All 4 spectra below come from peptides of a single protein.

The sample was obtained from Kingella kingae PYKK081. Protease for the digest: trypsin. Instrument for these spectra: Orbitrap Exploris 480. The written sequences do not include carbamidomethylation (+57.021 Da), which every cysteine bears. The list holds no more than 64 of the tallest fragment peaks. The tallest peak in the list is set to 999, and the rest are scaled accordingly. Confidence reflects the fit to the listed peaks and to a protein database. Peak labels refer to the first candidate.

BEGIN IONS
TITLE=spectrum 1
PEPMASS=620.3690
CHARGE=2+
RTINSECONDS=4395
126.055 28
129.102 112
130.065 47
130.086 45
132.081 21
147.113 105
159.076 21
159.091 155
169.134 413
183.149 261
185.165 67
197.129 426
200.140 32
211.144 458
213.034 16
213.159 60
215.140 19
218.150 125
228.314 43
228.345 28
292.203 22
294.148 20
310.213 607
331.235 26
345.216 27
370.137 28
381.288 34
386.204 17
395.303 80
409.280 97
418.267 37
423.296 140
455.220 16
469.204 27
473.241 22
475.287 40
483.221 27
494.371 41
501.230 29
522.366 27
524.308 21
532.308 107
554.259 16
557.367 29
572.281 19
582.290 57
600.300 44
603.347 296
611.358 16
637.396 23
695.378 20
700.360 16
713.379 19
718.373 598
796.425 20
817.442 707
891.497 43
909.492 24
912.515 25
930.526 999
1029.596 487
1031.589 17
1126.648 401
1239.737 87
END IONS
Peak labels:
  147.113 y1 +K
  218.150 y2 +A
  331.235 y3 +I
  418.267 y4 +S
  475.287 y5 +G
  532.308 y6 +G
  603.347 y7 +A
  718.373 y8 +D
  817.442 y9 +V
  930.526 y10 +L
  1029.596 y11 +V
  1126.648 y12 +P
  211.144 b2 +LP
  310.213 b3 +V
  423.296 b4 +L
  522.366 b5 +V
  637.396 b6 +D
  129.102 y1-H2O
  130.086 y1-NH3
  200.140 y2-H2O
  700.360 y8-H2O
  912.515 y10-H2O
  292.203 b3-H2O
  891.497 b10-H2O
  183.149 a2
  395.303 a4
  494.371 a5
  611.358 p-H2O^2
  1239.737 p
  169.134 internal-PV-CO
  185.165 internal-VL-CO
  197.129 internal-PV
  213.159 internal-VL
  409.280 internal-PVLV
  524.308 internal-PVLVD
Plausible peptides: {"LPVLVDAGGSIAK": "99%"}

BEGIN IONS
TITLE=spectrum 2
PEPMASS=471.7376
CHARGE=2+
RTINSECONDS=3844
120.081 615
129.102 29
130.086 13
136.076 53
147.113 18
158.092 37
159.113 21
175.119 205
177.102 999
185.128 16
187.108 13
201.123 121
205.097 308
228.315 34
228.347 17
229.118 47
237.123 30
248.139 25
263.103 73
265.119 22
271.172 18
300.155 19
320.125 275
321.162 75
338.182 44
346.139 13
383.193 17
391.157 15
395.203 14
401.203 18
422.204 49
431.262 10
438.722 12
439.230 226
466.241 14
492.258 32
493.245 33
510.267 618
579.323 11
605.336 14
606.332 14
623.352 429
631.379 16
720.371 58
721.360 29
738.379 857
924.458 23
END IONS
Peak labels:
  175.119 y1 +R
  338.182 y2 +Y
  439.230 y3 +T
  510.267 y4 +A
  623.352 y5 +L
  738.379 y6 +D
  205.097 b2 +GF
  320.125 b3 +D
  158.092 y1-NH3
  422.204 y3-NH3
  492.258 y4-H2O
  493.245 y4-NH3
  605.336 y5-H2O
  720.371 y6-H2O
  177.102 a2
  185.128 internal-LA
  201.123 internal-DL-CO
  229.118 internal-DL
  237.123 internal-TY-CO
  263.103 internal-FD
  265.119 internal-TY
  300.155 internal-DLA
  401.203 internal-DLAT
  120.081 immonium F
  136.076 immonium Y
Plausible peptides: {"GFDLATYR": "99%"}

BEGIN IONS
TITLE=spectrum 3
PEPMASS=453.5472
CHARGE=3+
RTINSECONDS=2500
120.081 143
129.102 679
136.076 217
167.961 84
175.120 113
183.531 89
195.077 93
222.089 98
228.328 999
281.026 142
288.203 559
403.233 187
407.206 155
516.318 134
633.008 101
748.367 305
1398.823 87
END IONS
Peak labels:
  175.120 y1 +R
  288.203 y2 +I
  403.233 y3 +D
  516.318 y4 +I
  407.206 y6^2 +CH
  195.077 b2-NH3
  136.076 immonium Y
Plausible peptides: {"NPNGYCHIDIR": "99%"}

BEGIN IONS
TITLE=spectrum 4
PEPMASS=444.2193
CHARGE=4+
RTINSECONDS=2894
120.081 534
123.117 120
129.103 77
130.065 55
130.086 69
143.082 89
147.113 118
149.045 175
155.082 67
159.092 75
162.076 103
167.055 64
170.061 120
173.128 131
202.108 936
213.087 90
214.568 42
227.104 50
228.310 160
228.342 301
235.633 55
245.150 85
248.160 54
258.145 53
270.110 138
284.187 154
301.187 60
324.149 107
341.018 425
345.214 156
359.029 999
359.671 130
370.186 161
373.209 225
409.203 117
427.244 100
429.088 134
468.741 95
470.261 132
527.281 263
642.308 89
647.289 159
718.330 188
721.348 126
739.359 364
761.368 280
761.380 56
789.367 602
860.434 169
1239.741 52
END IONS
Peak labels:
  147.113 y1 +K
  373.209 y3 +PE
  470.261 y4 +P
  235.633 y4^2
  527.281 y5 +G
  642.308 y6 +D
  739.359 y7 +P
  370.186 y7^2
  143.082 b2 +AA
  789.367 b8
  129.103 y1-H2O
  130.086 y1-NH3
  258.145 y2-H2O
  721.348 y7-H2O
  761.368 a8
  270.110 internal-PDG
  120.081 immonium F
Plausible peptides: {"AADSHLGHVFPDGPPEK": "99%"}

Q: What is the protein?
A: Multifunctional fusion protein (msrAB, A0AAX2IZY8).

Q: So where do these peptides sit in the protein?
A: LPVLVDAGGSIAK (125-137), NPNGYCHIDIR (347-357), GFDLATYR (374-381), AADSHLGHVFPDGPPEK (475-491).

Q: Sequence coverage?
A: Covered residues: 49/524 (9%).